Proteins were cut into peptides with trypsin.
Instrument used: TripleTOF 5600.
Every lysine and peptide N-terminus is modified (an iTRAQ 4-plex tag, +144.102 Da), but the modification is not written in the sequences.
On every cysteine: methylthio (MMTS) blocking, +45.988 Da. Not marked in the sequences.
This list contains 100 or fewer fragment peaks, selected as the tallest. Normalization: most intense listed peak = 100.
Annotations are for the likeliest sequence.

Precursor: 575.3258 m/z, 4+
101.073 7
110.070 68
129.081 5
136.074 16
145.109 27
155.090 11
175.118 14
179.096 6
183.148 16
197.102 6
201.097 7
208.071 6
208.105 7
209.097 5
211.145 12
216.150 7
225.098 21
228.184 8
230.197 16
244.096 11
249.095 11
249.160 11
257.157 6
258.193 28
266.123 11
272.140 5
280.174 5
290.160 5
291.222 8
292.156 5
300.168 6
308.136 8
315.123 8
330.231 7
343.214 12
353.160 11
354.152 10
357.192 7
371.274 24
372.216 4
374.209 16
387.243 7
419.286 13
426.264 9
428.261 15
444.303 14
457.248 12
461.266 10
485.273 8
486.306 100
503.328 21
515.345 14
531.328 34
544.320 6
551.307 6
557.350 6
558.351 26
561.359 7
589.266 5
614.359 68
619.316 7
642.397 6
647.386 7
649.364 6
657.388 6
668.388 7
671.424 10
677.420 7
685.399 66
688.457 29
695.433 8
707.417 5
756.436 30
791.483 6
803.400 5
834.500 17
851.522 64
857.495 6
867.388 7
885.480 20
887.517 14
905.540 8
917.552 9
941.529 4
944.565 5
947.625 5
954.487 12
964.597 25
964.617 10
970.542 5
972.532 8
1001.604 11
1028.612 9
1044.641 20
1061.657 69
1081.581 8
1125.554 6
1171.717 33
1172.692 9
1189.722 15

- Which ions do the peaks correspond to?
  175.118 [y1]; 688.457 [y5]; 851.522 [y6]; 426.264 [y6^2]; 964.597 [y7]; 1061.657 [y8]; 531.328 [y8^2]; 1189.722 [y9]; 258.193 [b1]; 371.274 [b2]; 486.306 [b3]; 614.359 [b4]; 685.399 [b5]; 756.436 [b6]; 885.480 [b7]; 619.316 [b10^2]; 558.351 [y4-17]; 671.424 [y5-17]; 834.500 [y6-17]; 1044.641 [y8-17]; 1172.692 [y9-17]; 954.487 [b8-18]; 230.197 [a1]; 183.148 [int. PI-28]; 197.102 [int. SH-28]; 211.145 [int. PI]; 225.098 [int. SH]; 266.123 [int. HQ]; 374.209 [int. PIY]; 110.070 [Imm-H]; 136.074 [Imm-Y]; 145.109 [cleaved tag]

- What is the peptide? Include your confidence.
  LIDQAAESHQPIYIAGKR (99%)

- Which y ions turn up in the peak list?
  y1, y5, y6, y7, y8 and y9.